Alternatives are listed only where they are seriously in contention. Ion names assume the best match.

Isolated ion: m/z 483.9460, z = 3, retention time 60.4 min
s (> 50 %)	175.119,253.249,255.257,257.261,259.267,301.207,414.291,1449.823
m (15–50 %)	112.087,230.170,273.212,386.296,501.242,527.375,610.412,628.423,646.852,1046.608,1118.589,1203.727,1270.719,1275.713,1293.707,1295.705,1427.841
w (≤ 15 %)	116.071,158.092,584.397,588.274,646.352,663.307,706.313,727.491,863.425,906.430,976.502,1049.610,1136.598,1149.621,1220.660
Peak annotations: none
Sequences that fit: not identified
Observed mass: 1448.816 Da

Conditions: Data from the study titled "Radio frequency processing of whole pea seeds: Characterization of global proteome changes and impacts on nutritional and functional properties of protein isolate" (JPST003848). Sample origin: Lathyrus oleraceus subsp. oleraceus. Sample details: material: seed protein isolate. Digestion enzyme: trypsin. MS used: Q Exactive.